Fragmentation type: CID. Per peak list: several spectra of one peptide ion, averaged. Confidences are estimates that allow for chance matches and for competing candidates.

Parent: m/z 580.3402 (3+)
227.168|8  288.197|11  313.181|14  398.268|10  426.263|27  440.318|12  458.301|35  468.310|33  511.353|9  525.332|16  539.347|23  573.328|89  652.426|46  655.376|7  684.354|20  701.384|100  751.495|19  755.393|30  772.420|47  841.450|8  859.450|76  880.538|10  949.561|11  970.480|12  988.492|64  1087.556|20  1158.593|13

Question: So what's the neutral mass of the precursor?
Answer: A neutral mass of 1737.999 Da follows from (m/z − 1.00728) × 3.

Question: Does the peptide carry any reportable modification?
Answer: The answer is no.

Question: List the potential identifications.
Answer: {"LLAGLLAVESAQDAVIR": 0.99}

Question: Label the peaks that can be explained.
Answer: 227.17 (b2+), 288.20 (y2+), 440.32 (a5+), 458.30 (y4+), 468.31 (b5+), 573.33 (y5+), 652.43 (b7+), 684.35 (y6-NH3+), 701.38 (y6+), 751.50 (b8+), 755.39 (y7-NH3+), 772.42 (y7+), 859.45 (y8+), 880.54 (b9+), 949.56 (b10-H2O+), 970.48 (y9-H2O+), 988.49 (y9+), 1087.56 (y10+), 1158.59 (y11+)